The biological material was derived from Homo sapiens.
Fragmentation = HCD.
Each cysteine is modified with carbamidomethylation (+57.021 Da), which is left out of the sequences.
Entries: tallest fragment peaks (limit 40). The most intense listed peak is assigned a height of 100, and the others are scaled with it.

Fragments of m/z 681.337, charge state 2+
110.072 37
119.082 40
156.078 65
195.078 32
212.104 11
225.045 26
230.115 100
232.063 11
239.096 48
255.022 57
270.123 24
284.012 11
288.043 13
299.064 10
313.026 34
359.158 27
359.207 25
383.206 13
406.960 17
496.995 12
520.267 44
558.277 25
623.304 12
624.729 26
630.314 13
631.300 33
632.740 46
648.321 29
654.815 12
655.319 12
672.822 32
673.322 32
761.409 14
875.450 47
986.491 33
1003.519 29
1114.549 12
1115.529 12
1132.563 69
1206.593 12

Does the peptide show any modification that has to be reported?
No.

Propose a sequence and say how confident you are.
TQEQNIQHLNH
How sure: 0.99
Close rivals: none found

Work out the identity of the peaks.
imm(H) at 110.07; y1 at 156.08; b2-H2O at 212.10; b2 at 230.12; y2 at 270.12; b3 at 359.16; y3 at 383.21; y4 at 520.27; y5-NH3 at 631.30; y5 at 648.32; prec-NH3++ at 672.82; prec-NH3++ M+1 at 673.32; y6 at 761.41; y7 at 875.45; y8-NH3 at 986.49; y8 at 1003.52; y9-H2O at 1114.55; y9-NH3 at 1115.53; y9 at 1132.56; b10 at 1206.59